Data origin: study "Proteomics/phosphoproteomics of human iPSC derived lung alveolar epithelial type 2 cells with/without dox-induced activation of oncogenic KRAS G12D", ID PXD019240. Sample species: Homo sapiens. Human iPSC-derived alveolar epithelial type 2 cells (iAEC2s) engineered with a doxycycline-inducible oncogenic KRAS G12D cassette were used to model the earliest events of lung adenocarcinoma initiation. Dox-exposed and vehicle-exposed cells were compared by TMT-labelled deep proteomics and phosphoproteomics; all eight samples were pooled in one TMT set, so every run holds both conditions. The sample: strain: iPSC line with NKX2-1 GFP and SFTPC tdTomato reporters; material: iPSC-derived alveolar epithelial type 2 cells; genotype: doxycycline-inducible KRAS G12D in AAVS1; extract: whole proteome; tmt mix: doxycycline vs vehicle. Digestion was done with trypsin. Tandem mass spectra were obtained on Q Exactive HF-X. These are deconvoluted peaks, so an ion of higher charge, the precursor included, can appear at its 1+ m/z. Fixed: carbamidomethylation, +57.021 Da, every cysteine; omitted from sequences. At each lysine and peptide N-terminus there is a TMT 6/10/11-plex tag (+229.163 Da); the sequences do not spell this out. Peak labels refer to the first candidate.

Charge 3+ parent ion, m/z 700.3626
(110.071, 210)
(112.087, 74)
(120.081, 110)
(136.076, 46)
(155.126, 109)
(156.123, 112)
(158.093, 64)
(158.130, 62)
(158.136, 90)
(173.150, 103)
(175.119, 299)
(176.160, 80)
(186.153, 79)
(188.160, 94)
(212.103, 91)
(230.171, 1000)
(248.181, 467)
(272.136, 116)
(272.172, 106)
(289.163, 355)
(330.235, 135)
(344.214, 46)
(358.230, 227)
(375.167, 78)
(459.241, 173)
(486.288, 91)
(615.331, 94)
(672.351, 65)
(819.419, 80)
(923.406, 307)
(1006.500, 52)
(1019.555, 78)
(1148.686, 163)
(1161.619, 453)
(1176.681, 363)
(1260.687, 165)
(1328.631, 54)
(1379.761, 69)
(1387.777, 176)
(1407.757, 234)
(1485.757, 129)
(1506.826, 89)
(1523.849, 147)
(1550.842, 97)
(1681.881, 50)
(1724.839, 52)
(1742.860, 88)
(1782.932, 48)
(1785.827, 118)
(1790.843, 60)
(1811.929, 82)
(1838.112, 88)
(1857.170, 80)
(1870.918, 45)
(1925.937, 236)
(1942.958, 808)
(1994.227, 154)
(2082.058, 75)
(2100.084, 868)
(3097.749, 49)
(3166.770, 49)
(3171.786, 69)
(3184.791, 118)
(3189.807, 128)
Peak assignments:
- 230.171: whole tag
- 1176.681: b6
- 289.163: y2
- 923.406: y7
- 175.119: y1
- 358.230: b1
- 1387.777: b8
- 1148.686: a6
- 330.235: a1
- 272.136: y2-NH3
- 120.081: F immonium
- 1550.842: b9
- 615.331: b3
- 486.288: b2
- 819.419: b5
- 375.167: internal PNY
- 112.087: R-NH3 immonium
- 672.351: b4
- 158.093: y1-NH3
- 1724.839: y12-NH3
- 1681.881: b10
- 136.076: Y immonium
Assignment: QQEGFKPNYMENR
Probability: 99%
Mods: only the fixed ones; Elemental formula: C86[13C]8H145N23[15N]2O27S; Theoretical neutral mass: 2098.0672 Da; Error: -0.6 ppm; Backbone bonds with an ion: 11 of 12; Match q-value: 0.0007; Protein: Paraspeckle component 1 (PSPC1, Q8WXF1); Location: 375-387; Species: Homo sapiens